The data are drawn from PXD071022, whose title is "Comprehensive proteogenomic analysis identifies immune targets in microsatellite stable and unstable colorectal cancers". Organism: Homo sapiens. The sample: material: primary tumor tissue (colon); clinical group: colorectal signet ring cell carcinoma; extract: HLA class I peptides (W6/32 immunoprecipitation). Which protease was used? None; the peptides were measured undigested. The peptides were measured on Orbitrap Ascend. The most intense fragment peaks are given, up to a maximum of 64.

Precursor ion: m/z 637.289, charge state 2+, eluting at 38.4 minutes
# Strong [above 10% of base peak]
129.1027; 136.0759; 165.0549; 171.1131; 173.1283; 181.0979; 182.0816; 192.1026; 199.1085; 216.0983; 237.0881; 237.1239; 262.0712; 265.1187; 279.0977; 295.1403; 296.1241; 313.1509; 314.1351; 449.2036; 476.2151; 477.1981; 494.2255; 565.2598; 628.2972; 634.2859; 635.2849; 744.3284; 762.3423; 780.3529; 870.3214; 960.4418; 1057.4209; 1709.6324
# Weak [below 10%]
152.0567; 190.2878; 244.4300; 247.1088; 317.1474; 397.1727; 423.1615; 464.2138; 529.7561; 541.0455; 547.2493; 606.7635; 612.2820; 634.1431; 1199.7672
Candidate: YTAQTSQPTNY
Reliability: 0.99
Could also be: nothing close
PTMs: none; Elemental formula: C55H80N14O21; Protein: Protein TFG (TFG, Q92734); Residues: 329-339; Organism: Homo sapiens; Neutral mass: 1272.563 Da; Residues whose order the peaks leave open: Y1-T2, A3-Q4, S6-Q7
Fragment ions:
136.0759,imm Y
171.1131,int PT-28
181.0979,int PT-18
182.0816,y1
199.1085,int PT
216.0983,int SQ
237.1239,a2
247.1088,b2-18
265.1187,b2
279.0977,y2-17
295.1403,int SQP-18
296.1241,y2
313.1509,int SQP
317.1474,int QTS
397.1727,y3
464.2138,b4
476.2151,y4-18
477.1981,y4-17
494.2255,y4
547.2493,b5-18
565.2598,b5
634.2859,b6-18
762.3423,b7-18
780.3529,b7
960.4418,b9-18